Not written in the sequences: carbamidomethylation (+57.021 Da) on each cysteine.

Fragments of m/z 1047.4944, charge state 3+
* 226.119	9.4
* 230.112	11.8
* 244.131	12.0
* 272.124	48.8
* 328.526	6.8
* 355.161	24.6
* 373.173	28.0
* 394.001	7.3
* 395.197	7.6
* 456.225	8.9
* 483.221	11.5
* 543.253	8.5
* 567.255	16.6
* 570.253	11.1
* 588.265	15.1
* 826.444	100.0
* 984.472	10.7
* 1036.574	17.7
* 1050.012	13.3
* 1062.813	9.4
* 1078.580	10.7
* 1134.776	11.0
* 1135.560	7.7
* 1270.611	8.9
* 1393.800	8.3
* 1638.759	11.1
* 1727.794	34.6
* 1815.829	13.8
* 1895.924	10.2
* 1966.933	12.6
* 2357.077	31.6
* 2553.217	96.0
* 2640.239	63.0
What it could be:
1. [Acetyl]-SAATQSPVMQMASGNGASDRDPLPPGWEIK (highly likely)
Mods: acetylation on the N-terminus; Molecular formula: C133H210N38O46S2; Precursor neutral mass: 3139.461 Da; Residues whose order the peaks leave open: S1-A3, P7-V8, M9-M11, S13-D21, P22-L23, P24-K30
Peak assignments:
- 230.112: int(TQ)
- 244.131: a3
- 272.124: b3
- 355.161: b4-H2O
- 373.173: b4
- 456.225: int(PVMQ)
- 483.221: b5-H2O
- 567.255: int(PPGWE)
- 570.253: b6-H2O
- 588.265: b6
- 826.444: y7
- 1036.574: y9
- 1895.924: y18
- 1966.933: y19
- 2357.077: y22
- 2553.217: y24
- 2640.239: y25

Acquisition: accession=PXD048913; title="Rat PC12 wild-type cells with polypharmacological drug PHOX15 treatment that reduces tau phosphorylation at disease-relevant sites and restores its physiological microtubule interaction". The origin of the sample is Rattus norvegicus. The protein sample was treated with trypsin for digestion. Mass spectrometer: Q Exactive.